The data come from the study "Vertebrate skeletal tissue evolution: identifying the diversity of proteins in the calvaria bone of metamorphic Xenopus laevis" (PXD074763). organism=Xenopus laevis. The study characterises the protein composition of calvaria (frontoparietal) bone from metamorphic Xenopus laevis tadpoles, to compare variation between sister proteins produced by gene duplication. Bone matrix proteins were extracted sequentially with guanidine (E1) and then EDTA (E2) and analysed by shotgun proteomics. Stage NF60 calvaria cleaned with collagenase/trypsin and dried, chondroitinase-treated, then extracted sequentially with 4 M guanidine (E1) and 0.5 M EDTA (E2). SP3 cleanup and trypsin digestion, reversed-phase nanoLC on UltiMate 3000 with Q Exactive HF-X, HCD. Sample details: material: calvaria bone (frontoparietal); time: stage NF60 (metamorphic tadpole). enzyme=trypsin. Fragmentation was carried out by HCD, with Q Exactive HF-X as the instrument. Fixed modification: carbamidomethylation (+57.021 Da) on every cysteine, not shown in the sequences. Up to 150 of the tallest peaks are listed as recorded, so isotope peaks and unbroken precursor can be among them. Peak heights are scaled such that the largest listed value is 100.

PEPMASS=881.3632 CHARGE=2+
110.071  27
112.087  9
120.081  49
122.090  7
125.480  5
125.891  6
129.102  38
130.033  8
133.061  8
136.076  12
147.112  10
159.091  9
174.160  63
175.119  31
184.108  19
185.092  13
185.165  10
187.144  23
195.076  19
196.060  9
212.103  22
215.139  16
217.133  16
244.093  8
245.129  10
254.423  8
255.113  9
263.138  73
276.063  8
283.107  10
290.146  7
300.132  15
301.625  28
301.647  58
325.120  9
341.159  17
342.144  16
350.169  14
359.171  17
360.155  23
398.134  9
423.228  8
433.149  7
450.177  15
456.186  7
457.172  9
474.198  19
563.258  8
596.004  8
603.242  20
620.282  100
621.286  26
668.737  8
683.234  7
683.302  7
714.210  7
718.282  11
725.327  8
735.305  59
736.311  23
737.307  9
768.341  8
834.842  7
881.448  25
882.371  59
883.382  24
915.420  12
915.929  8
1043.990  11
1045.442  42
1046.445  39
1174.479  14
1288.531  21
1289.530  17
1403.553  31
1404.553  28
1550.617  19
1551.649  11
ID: NPFDNEYFN[Deamidated]GICDR
Probability correct: 99%
Explained intensity: 53% | Bonds covered: 11 of 13 | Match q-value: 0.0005 | Neutral mass: 1760.712 Da
Fragment matches:
112.087  imm(R-NH3)
120.081  imm(F)
136.076  imm(Y)
175.119  y(1)
184.108  a(2)
195.076  b(2)-NH3
212.103  b(2)
217.133  internal PF-CO
244.093  internal NE
245.129  internal PF
276.063  internal CD
290.146  y(2)
341.159  b(3)-H2O
342.144  b(3)-NH3
359.171  b(3)
360.155  internal PFD
433.149  y(3)-NH3
450.177  y(3)
456.186  b(4)-H2O
457.172  b(4)-NH3
474.198  b(4)
563.258  y(4)
603.242  internal PFDNE
620.282  y(5)
621.286  y(5) 13C
718.282  y(6)-NH3
735.305  y(6)
736.311  y(6) 13C
1045.442  y(8)
1046.445  y(8) 13C
1174.479  y(9)
1288.531  y(10)
1289.530  y(10) 13C
1403.553  y(11)
1404.553  y(11) 13C
1550.617  y(12)